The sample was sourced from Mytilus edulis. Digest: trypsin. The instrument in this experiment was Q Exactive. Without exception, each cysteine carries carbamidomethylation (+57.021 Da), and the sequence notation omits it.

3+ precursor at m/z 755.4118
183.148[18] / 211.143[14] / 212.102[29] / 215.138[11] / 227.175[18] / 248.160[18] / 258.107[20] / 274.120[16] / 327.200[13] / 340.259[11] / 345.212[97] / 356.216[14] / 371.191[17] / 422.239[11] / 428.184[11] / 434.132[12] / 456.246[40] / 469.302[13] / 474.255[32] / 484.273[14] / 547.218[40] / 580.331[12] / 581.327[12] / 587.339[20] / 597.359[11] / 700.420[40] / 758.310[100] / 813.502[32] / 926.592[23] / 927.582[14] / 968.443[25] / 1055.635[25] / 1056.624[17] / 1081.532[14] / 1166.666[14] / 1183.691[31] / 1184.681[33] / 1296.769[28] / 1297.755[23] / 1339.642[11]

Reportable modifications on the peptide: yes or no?
No, none.

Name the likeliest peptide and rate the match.
  LCSDAPNPLIQEILLLEPTK (0.99)

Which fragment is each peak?
PL-CO internal at 183.148, PL internal at 211.143, PN internal at 212.102, LI internal at 227.175, y2 at 248.160, QE internal at 258.107, b2 at 274.120, y3-H2O at 327.200, ILL internal at 340.259, y3 at 345.212, EIL internal at 356.216, IQE internal at 371.191, PNPL internal at 422.239, CSDA internal at 434.132, y4-H2O at 456.246, EILL internal at 469.302, y4 at 474.255, LIQE internal at 484.273, b5 at 547.218, PLIQE internal at 581.327, y5 at 587.339, y6 at 700.420, b7 at 758.310, y7 at 813.502, y8 at 926.592, b9 at 968.443, y9 at 1055.635, b10 at 1081.532, y10-NH3 at 1166.666, y10 at 1183.691, y11 at 1296.769

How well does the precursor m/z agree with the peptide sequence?
theoretical_mz=755.4117; error=+0.1 ppm.

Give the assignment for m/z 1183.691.
What appears at m/z 1183.691 is y10, namely the last 10 residues (QEILLLEPTK), charge 1+.

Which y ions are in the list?
y2, y3, y4, y5, y6, y7, y8, y9, y10 and y11.

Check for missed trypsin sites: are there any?
Count: 0.